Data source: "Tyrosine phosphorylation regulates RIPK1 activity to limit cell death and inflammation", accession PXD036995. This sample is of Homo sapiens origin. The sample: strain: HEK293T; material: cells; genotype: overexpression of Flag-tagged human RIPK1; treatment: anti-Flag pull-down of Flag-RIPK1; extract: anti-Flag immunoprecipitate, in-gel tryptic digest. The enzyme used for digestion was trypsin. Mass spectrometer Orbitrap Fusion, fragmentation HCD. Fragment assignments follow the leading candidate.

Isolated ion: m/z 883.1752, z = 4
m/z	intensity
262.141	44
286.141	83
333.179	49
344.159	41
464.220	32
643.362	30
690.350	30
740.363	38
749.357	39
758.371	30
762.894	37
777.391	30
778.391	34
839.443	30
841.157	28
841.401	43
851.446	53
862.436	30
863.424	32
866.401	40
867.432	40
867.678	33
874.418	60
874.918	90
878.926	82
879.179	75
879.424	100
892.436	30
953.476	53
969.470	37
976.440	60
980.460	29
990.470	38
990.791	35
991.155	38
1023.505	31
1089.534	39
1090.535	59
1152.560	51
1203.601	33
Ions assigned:
262.141  y2 +DK
333.179  y3 +A
464.220  y4 +M
740.363  y6 +YI
839.443  y7 +V
953.476  y8 +N
990.470  y25+++
286.141  b3 +GID
690.350  b6 +FKE
976.440  b9 +DGN
1089.534  b10 +I
878.926  p-NH3++++
879.179  p-NH3++++ iso1
879.424  p-NH3++++ iso2
Putative peptide: GIDFKEDGNILGH[Oxidation]KLEYNYNSH[Oxidation]NVYIMADK, 0.40; another sequence or form, 0.60